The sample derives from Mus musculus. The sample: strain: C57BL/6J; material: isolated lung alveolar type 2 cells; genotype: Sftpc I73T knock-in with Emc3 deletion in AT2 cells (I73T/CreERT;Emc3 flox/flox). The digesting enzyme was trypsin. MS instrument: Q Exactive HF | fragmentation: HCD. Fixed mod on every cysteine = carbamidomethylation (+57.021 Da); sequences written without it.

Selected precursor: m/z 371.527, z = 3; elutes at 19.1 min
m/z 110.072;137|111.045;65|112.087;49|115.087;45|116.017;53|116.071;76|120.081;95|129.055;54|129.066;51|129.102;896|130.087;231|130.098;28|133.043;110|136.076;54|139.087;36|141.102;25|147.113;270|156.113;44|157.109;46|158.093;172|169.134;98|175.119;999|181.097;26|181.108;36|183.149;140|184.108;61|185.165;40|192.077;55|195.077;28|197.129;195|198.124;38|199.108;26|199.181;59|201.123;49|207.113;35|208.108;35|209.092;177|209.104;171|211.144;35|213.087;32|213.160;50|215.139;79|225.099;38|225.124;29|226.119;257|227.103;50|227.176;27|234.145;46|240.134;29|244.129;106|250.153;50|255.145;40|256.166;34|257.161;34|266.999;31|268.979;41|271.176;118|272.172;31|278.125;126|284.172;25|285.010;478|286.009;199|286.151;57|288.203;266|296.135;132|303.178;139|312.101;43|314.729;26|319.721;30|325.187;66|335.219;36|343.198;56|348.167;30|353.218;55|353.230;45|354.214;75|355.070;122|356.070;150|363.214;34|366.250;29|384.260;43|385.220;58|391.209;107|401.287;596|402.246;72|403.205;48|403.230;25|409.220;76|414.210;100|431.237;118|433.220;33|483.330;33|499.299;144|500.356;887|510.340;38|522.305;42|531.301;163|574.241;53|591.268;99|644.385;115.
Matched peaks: 110.072 -> imm(H), 112.087 -> imm(R-NH3), 133.043 -> imm(C(cam)), 157.109 -> y1-H2O, 158.093 -> y1-NH3, 175.119 -> y1, 181.108 -> a2, 209.104 -> b2, 278.125 -> b3-H2O, 286.151 -> y2-NH3, 296.135 -> b3, 303.178 -> y2, 391.209 -> b4-H2O, 409.220 -> b4, 414.210 -> y3-NH3, 431.237 -> y3, 522.305 -> b5, 574.241 -> y4-NH3, 591.268 -> y4
Leading candidate: AHSLLCQQR (99%)
Elemental formula: C45H77N17O14S; Theoretical neutral mass: 1111.5557 Da; From protein: 7-methylguanosine phosphate-specific 5'-nucleotidase (Nt5c3b, Q3UFY7); Location: 109-117; Protein's organism: Mus musculus; Observed mass: 1111.559 Da; Order not fixed by the main ion series: A1-H2